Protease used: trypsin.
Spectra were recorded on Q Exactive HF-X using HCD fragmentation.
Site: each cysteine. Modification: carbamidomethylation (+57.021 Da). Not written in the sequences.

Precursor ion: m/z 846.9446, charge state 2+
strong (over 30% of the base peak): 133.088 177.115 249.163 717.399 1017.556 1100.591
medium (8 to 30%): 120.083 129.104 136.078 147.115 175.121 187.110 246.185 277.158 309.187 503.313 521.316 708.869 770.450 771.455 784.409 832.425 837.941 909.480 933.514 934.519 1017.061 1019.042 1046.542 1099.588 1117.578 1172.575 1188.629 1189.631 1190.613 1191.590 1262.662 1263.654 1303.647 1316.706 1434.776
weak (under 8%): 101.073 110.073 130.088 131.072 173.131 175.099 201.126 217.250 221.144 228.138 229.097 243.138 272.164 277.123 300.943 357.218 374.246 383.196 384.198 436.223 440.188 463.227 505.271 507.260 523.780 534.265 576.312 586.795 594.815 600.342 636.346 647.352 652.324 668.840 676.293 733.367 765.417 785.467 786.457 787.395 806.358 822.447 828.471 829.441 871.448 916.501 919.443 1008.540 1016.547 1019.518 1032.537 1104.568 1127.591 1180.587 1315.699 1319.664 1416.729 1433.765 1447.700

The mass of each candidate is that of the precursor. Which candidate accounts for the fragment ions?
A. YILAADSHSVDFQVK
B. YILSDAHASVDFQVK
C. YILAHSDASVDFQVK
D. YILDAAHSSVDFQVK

Final answer: D, YILDAAHSSVDFQVK. Ion matches (b and y): 17 for A, 15 for B, 15 for C and 23 for D.

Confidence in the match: confident
Labelled peaks: 147.115 -> y1 | 246.185 -> y2 | 374.246 -> y3 | 521.316 -> y4 | 636.346 -> y5 | 822.447 -> y7 | 909.480 -> y8 | 1046.542 -> y9 | 523.780 -> y9 2+ | 1117.578 -> y10 | 1188.629 -> y11 | 594.815 -> y11 2+ | 1303.647 -> y12 | 652.324 -> y12 2+ | 1416.729 -> y13 | 708.869 -> y13 2+ | 765.417 -> y14 2+ | 277.158 -> b2 | 505.271 -> b4 | 576.312 -> b5 | 647.352 -> b6 | 784.409 -> b7 | 871.448 -> b8 | 436.223 -> b8 2+ | 1172.575 -> b11 | 586.795 -> b11 2+ | 1447.700 -> b13 | 129.104 -> y1-H2O | 130.088 -> y1-NH3 | 357.218 -> y3-NH3 | 717.399 -> y6-H2O | 249.163 -> a2 | 837.941 -> precursor-H2O 2+ | 101.073 -> imm Q | 110.073 -> imm H | 120.083 -> imm F | 136.078 -> imm Y